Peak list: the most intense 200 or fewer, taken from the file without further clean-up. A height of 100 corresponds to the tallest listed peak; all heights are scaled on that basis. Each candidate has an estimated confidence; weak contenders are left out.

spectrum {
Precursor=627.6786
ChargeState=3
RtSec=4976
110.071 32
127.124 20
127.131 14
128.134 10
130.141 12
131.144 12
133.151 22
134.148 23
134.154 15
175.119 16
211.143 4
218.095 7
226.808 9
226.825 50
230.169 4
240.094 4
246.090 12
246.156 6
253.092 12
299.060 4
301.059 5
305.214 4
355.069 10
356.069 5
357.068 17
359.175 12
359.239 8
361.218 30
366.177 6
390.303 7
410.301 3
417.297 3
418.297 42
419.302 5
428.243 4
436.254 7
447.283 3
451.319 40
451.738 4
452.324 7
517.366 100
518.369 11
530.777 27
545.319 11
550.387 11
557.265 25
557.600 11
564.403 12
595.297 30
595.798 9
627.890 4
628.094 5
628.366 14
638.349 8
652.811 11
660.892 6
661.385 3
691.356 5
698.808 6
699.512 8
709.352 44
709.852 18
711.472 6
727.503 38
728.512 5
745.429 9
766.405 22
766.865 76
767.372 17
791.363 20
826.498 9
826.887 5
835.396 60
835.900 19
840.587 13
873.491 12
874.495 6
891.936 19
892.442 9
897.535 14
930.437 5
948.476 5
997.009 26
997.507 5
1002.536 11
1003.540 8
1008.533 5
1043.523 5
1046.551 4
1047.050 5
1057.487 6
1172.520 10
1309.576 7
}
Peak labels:
| m/z | ion |
|---|---|
| 175.12 | y1 +R |
| 246.16 | y2 +A |
| 359.24 | y3 +L |
| 545.32 | y4 +W |
| 745.43 | y6 +SI |
| 873.49 | y7 +Q |
| 1002.54 | y8 +E |
| 436.25 | b1 +(+304.21)-M |
| 638.35 | b3 +TT |
| 766.41 | b4 +Q |
| 1008.53 | b6 +IE |
| 428.24 | y7-H2O++ |
| 305.21 | whole tag |
| 127.12 | reporter ion |
| 127.13 | reporter ion |
| 128.13 | reporter ion |
| 130.14 | reporter ion |
| 131.14 | reporter ion |
| 133.15 | reporter ion |
| 134.15 | reporter ion |
| 134.15 | reporter ion |
| 874.50 | y7 iso1 |
| 1003.54 | y8 iso1 |
Likeliest peptide: (+304.21)-MTTQIEQSIWLAR - 0.90
Precursor error: -0.6 ppm | Bond coverage: 10 of 12 | Organism: Bdellovibrio bacteriovorus | Neutral mass: 1880.014 Da | Stretches of unproven order: S8-I9

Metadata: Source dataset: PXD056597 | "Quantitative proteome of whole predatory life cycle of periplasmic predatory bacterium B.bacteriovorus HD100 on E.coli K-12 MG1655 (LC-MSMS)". The sample was obtained from Bdellovibrio bacteriovorus HD100. The sample: strain: HD100 and K-12 MG1655; material: cell pellet; genotype: wild type; medium: Ca/HEPES buffer. Digest: trypsin. The data come from Orbitrap Fusion Lumos.